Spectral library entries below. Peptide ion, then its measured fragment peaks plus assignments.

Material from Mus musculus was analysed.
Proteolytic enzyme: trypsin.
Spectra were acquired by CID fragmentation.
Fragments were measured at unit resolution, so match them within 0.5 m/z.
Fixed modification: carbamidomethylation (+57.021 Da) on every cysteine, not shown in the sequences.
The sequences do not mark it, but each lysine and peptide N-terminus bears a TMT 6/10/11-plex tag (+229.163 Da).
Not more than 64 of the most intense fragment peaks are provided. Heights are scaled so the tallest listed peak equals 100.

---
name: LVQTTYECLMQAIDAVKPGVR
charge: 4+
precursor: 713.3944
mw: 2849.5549
moz: [313.34,377.89,393.36,428.23,429.21,442.87,457.31,459.31,478.46,505.33,528.36,532.95,535.94,567.30,592.53,596.37,612.97,623.89,626.40,627.90,635.73,639.50,643.47,669.60,671.52,675.28,678.18,683.24,691.76,692.51,693.94,695.80,698.19,704.47,735.16,740.21,748.70,757.46,772.24,798.70,802.67,808.62,814.17,829.52,830.26,834.16,834.91,886.99,890.55,891.30,892.83,894.21,935.42,948.73,958.66,984.31,1033.54,1034.52,1040.07,1040.96]
y: [2,2,14,32,7,4,2,3,4,1,2,3,9,2,12,2,4,8,2,7,4,1,3,8,1,2,30,1,5,6,4,4,2,7,5,2,1,14,2,1,4,100,5,2,2,8,13,1,4,8,3,8,2,3,6,10,12,7,3,2]
ann: [null,null,"y5++","y4","y4 isotope","y6++",null,null,"y7++",null,null,null,"y8++",null,"y9++",null,null,null,null,"y10++",null,null,null,null,null,null,null,null,null,null,null,null,null,null,null,null,null,"y12++",null,null,null,null,"y13++",null,null,null,"b12++",null,null,"b13++",null,"y14++",null,null,"y15++","b15++","b16++",null,"y16++",null]
Certainty: confident, 99%

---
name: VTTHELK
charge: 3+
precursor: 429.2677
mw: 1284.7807
moz: [197.25,225.16,230.31,288.34,298.85,300.92,312.93,320.85,325.84,334.85,341.13,354.47,356.41,359.12,373.24,375.19,376.34,377.46,378.43,383.61,385.32,390.51,391.85,394.15,398.49,399.35,402.84,407.54,408.71,411.46,413.31,414.64,417.42,419.32,420.43,422.65,423.32,424.86,441.81,447.28,455.84,464.71,475.00,486.18,487.31,488.28,489.36,490.38,504.32,505.29,513.31,520.15,531.20,532.41,564.83,565.79,566.49,575.53,600.23,618.44,640.31,668.26,669.31,711.25]
y: [3,2,2,3,3,2,9,27,10,42,29,2,11,3,2,2,51,7,10,2,15,3,38,8,3,100,5,7,9,10,2,10,4,3,49,2,41,3,5,10,43,4,2,3,3,2,56,7,18,4,6,2,22,2,8,3,3,3,2,38,2,9,2,2]
ann: [null,null,null,null,null,null,null,null,"b4-H2O++","b4++",null,null,null,null,null,null,"y1","y1 isotope","y4++",null,null,null,null,null,null,"b5++",null,null,null,null,null,null,null,null,null,null,"precursor-H2O+++",null,null,null,"b6++",null,null,null,null,null,"y2","y2 isotope",null,null,"b3-H2O",null,"b3",null,null,null,null,null,null,"y3",null,"b4","b4 isotope",null]
Certainty: fairly confident, 90%

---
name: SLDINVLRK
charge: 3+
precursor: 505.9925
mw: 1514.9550
moz: [230.31,364.64,372.85,376.36,377.40,421.25,430.15,447.37,449.74,470.93,473.39,477.66,479.63,484.84,485.68,486.48,488.34,490.89,492.07,493.51,494.55,495.91,497.26,500.20,515.38,516.49,521.86,526.90,533.87,543.99,545.25,546.25,549.19,570.86,571.81,579.93,600.55,608.05,620.23,628.38,629.46,644.02,658.25,659.26,670.61,671.32,672.49,676.19,677.38,679.73,681.09,684.24,727.33,728.29,772.30,871.35]
y: [7,3,1,11,1,11,2,2,4,4,1,3,1,5,2,100,4,5,2,1,2,3,4,6,5,2,2,2,3,2,41,7,1,4,4,18,3,1,1,6,1,6,3,1,1,2,3,1,4,36,31,2,2,2,6,2]
ann: [null,null,null,"y1","y1 isotope","y5-NH3++ or y5-H2O++",null,null,null,null,null,null,null,null,null,"y6++",null,null,null,null,null,null,null,null,"y2-NH3","y2-NH3 isotope",null,null,null,null,"b3","b3 isotope",null,"b8++",null,null,"y8++",null,null,"y3-NH3","y3-NH3 isotope",null,"b4","b4 isotope",null,null,null,null,null,null,null,null,null,null,"b5","b6"]
Certainty: confident, 99%

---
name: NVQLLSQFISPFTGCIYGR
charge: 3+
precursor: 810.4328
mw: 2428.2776
moz: [232.04,395.19,399.38,433.36,442.95,497.82,506.98,508.14,527.06,535.63,536.35,563.03,571.16,579.19,580.34,623.01,635.86,636.72,637.43,651.08,668.18,669.14,671.20,671.85,679.79,680.59,684.20,709.57,720.19,725.16,726.23,743.75,789.94,797.18,798.49,802.36,826.19,827.19,839.00,853.14,872.73,884.33,926.12,973.05,1012.40,1013.50,1018.56,1044.89,1070.37,1071.37,1072.44,1099.59,1100.31,1157.31,1158.35,1159.42,1160.47,1270.36,1271.36,1272.47,1273.52,1274.60,1359.56,1360.78]
y: [3,11,6,3,7,7,10,6,4,12,14,3,5,25,100,3,6,50,40,3,6,3,7,5,3,75,5,4,3,12,4,3,9,17,14,5,9,4,3,7,8,3,3,6,10,4,12,4,39,26,5,13,13,36,33,11,6,6,6,16,14,4,8,13]
ann: ["y2","y3",null,null,"b2",null,null,null,null,"y9++",null,null,"b3","y10++","b8++",null,"y11++","b9++",null,"y5-NH3","y5","y5 isotope","b10-H2O++",null,null,"b10++","b4",null,null,"y6","y6 isotope",null,null,"b5",null,"b12++","y7","y7 isotope",null,null,null,"b6",null,null,"b7","b7 isotope",null,null,"y9","y9 isotope",null,"b17++",null,"y10",null,null,null,"y11","y11 isotope","b9","b9 isotope",null,"b10",null]
Certainty: confident, 99%

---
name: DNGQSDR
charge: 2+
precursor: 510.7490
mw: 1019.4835
moz: [158.16,175.14,184.15,230.34,248.27,269.25,273.27,280.99,335.24,345.22,351.06,360.14,362.29,364.94,366.24,376.74,381.17,383.46,414.94,416.56,419.15,430.95,434.72,447.30,448.75,449.44,458.26,458.99,462.32,463.51,464.90,470.27,472.87,474.84,479.60,480.73,486.82,488.77,489.75,490.93,491.96,492.85,495.86,498.11,501.78,528.97,559.33,562.37,626.34,637.12,644.14,644.96,659.19,676.10,713.78,730.68,731.36,774.14,846.19,847.20,863.08,864.20,865.08,866.08]
y: [2,10,2,2,2,2,2,1,3,21,2,2,2,2,3,4,4,2,5,2,2,2,2,2,5,1,8,6,10,4,4,2,2,8,4,3,1,2,8,12,3,100,4,4,48,2,1,2,2,2,6,2,2,21,2,3,3,2,52,3,2,6,7,6]
ann: [null,"y1",null,null,null,null,null,null,null,"b1",null,null,null,null,null,null,null,null,null,null,null,"a2",null,null,null,null,null,"b2",null,null,null,null,null,null,null,null,null,null,null,null,null,null,null,"b3-H2O","precursor-H2O++",null,null,null,null,null,"b4","b4 isotope","y6-NH3","y6",null,null,"b5",null,"b6","b6 isotope",null,null,null,null]
Certainty: fairly confident, 85%